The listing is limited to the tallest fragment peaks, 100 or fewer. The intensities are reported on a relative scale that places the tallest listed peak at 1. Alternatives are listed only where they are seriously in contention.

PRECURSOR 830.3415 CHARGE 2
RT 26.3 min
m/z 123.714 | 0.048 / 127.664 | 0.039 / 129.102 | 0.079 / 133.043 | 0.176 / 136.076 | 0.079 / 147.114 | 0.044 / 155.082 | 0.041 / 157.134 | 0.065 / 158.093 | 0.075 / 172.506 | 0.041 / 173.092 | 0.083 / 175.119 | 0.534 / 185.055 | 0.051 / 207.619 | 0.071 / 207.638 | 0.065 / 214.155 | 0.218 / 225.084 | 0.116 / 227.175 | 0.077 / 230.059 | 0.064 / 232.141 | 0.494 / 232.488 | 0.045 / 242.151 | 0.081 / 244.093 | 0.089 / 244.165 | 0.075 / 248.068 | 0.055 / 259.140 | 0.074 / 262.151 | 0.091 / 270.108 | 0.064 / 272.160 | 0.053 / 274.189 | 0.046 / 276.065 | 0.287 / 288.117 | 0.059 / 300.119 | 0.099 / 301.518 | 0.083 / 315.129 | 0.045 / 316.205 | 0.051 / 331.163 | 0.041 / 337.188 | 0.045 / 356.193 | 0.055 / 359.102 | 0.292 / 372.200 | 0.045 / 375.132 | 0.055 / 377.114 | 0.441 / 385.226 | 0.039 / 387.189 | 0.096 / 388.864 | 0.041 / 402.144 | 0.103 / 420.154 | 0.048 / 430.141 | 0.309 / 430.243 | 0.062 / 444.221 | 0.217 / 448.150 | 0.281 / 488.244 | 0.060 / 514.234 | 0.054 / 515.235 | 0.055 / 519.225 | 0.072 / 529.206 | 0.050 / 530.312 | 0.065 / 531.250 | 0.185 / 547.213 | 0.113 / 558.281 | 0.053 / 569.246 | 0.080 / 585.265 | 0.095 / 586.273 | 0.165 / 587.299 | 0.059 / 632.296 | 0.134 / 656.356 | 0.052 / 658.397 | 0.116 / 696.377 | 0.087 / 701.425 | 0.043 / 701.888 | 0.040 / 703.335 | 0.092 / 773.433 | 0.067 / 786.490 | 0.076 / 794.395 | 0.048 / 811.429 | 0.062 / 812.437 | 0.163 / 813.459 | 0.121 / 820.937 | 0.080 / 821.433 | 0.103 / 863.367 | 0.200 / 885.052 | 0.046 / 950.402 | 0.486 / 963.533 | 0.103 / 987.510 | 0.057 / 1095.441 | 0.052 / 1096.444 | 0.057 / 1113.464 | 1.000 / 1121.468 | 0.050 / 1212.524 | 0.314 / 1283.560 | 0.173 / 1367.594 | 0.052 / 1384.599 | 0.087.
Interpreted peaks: a1 at 133.043, imm. Y at 136.076, int. TA-H2O at 155.082, y1-NH3 at 158.093, int. TA at 173.092, y1 at 175.119, y2 at 232.141, a2 at 248.068, int. PDG at 270.108, int. TAV at 272.160, b2 at 276.065, int. DTA at 288.117, int. SPD at 300.119, b3-H2O at 359.102, b3 at 377.114, int. DTAV at 387.189, a4 at 420.154, b4-H2O at 430.141, y4 at 444.221, b4 at 448.150, y5-NH3 at 514.234, a5 at 519.225, b5-H2O at 529.206, y5 at 531.250, b5 at 547.213, y6 at 632.296, y7 at 703.335, y8 at 863.367, y9 at 950.402, y10-H2O at 1095.441, y10-NH3 at 1096.444, y10 at 1113.464, y11 at 1212.524, y12 at 1283.560, y13-NH3 at 1367.594, y13 at 1384.599
Putative IDs:
#1 C(+57.02)DTAVYSC(+57.02)ATSPDGR | 0.99
Modifications: carbamidomethylation on C1 and carbamidomethylation on C8
Chemical formula: C65H102N20O27S2
Error: +1.2 ppm
Share of listed intensity explained: 63%
From protein: WGR domain-containing protein (OGH68_25390, A0ABY6IBW6)
Protein positions: 300-314

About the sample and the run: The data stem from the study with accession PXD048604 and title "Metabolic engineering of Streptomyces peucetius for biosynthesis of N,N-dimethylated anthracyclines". The sample material stems from Streptomyces peucetius subsp. caesius. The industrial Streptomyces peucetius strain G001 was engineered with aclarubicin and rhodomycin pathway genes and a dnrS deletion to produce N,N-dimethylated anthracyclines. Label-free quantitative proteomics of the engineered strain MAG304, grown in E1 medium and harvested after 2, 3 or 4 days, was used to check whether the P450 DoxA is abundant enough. Peptides were produced with trypsin as the protease. The measurements used Q Exactive HF as the mass spectrometer and HCD for fragmentation.